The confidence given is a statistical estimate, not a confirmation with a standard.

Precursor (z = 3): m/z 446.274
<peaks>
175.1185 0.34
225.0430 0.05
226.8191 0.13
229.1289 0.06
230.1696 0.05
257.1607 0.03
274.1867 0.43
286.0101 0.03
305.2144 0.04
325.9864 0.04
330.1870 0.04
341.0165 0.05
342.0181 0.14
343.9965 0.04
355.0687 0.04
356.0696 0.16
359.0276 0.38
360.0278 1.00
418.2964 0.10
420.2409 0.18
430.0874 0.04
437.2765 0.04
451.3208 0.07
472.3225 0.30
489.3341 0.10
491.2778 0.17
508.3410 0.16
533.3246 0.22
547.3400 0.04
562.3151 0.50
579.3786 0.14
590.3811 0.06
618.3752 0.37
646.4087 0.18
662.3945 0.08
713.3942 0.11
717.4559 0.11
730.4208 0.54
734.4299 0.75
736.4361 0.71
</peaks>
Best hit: (+304.21)-ADAPVAGK(+304.21) - probable
Molecular formula: C47[13C]14H103N11[15N]4O17 | Intensity explained: 14%
Annotation: {"y1": 451.3208, "y2": 508.3410, "y3": 579.3786, "b2": 491.2778, "b3": 562.3151, "cleaved tag": 305.2144}

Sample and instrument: The protein sample was treated with trypsin for digestion. Instrument for these spectra: Orbitrap Fusion Lumos.